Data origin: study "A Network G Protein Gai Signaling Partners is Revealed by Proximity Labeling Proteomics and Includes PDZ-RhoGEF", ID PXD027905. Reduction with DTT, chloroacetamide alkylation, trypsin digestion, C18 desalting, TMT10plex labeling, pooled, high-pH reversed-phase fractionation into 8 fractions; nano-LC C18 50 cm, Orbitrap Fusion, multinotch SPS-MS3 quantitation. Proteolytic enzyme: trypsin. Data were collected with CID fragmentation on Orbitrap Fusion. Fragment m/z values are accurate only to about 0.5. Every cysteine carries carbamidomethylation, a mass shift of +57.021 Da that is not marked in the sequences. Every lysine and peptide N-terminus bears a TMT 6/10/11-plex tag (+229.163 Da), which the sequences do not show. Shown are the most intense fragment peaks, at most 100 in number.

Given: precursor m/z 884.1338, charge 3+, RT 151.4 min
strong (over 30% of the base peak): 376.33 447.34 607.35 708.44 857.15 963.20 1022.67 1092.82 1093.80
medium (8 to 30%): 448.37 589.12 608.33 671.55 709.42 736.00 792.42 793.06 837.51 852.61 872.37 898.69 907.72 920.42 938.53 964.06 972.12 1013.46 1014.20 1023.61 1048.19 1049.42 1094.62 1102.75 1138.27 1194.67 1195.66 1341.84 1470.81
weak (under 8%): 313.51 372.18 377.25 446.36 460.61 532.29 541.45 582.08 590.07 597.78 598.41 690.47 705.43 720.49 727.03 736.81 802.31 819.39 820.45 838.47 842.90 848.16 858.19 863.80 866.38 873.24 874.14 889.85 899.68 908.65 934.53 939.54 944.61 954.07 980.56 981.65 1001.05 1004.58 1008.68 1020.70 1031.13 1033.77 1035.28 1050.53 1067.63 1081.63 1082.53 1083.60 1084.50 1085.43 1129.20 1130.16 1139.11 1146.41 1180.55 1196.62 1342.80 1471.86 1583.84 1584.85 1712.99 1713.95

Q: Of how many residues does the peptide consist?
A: A total of 18 residues.

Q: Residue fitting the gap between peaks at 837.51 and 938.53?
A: Observed 101.02, residue mass 101.05, matched to threonine (T).

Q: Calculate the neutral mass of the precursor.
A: From (m/z − 1.00728) × 3 we get 2649.380 Da.

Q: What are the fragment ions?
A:
| m/z | ion |
|---|---|
| 376.33 | y1 +K |
| 447.34 | y2 +A |
| 607.35 | y3 +C |
| 708.44 | y4 +T |
| 837.51 | y5 +E |
| 938.53 | y6 +T |
| 1067.63 | y7 +E |
| 1180.55 | y8 +L |
| 705.43 | b4 |
| 852.61 | b5 +F |
| 980.56 | b6 +Q |
| 1081.63 | b7 +T |
| 1194.67 | b8 +L |
| 1341.84 | b9 +F |
| 671.55 | b9^2 |
| 1470.81 | b10 +E |
| 736.00 | b10^2 |
| 1583.84 | b11 +L |
| 792.42 | b11^2 |
| 1712.99 | b12 +E |
| 857.15 | b12^2 |
| 907.72 | b13^2 +T |
| 972.12 | b14^2 +E |
| 1022.67 | b15^2 +T |
| 1102.75 | b16^2 +C |
| 1138.27 | b17^2 +A |
| 690.47 | y4-H2O |
| 920.42 | y6-H2O |
| 446.36 | b2-H2O |
| 898.69 | b13-H2O^2 |
| 963.20 | b14-H2O^2 |
| 1013.46 | b15-H2O^2 |
| 1093.80 | b16-H2O^2 or y16^2 |
| 448.37 | y2 iso1 |
| 608.33 | y3 iso1 |
| 709.42 | y4 iso1 |
| 838.47 | y5 iso1 |
| 939.54 | y6 iso1 |
| 981.65 | b6 iso1 |
| 1082.53 | b7 iso1 |
| 1195.66 | b8 iso1 |
| 1342.80 | b9 iso1 |
| 1471.86 | b10 iso1 |
| 1584.85 | b11 iso1 |
| 1713.95 | b12 iso1 |

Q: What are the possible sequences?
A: FSQLFQTLFELETETCAK
Probability: 99%

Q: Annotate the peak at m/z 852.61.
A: That's b5 at m/z 852.61, in other words the first 5 residues (FSQLF), charge 1+.

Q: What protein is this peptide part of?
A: SURP and G-patch domain-containing protein 2 (SUGP2, Q8IX01), residues 347 to 364.

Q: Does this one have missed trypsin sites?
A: Missed sites: 0.